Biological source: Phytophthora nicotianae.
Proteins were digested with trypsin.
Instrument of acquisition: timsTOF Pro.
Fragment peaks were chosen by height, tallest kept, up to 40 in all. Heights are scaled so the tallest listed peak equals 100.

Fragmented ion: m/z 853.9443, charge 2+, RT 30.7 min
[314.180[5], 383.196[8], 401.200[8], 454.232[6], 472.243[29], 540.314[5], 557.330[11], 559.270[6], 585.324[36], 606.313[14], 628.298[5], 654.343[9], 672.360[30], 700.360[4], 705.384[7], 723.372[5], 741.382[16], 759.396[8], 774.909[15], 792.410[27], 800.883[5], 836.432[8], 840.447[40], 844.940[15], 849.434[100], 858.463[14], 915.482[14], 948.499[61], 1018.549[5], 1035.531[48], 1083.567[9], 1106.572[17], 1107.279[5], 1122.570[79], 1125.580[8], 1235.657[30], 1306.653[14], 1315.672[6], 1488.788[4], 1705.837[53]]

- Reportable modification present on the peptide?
  Modifications to report: none.

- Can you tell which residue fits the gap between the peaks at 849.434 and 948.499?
  The difference is 99.065, which corresponds to valine (V), residue mass 99.068.

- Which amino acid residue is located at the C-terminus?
  K, that is, lysine.

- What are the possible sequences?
  SALEALSSVGSVDVSSAK
Confidence in the match: 0.99

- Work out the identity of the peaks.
  849.434: y9, 1122.570: y12, 948.499: y10, 1035.531: y11, 840.447: b9-H2O, 585.324: b6, 1235.657: y13, 672.360: b7, 472.243: b5, 792.410: y8, 741.382: b8-H2O, 844.940: precursor-H2O²⁺, 774.909: y16²⁺, 606.313: y6, 858.463: b9, 915.482: b10, 557.330: a6, 654.343: b7-H2O, 1083.567: b12-H2O, 759.396: b8, 383.196: b4-H2O, 401.200: b4, 705.384: y7, 454.232: b5-H2O, 1315.672: b14

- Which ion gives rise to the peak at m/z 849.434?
  m/z 849.434, ion y9, the last 9 residues (GSVDVSSAK), charge 1+.

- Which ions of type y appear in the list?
  y6, y7, y8, y9, y10, y11, y12, y13 and y16.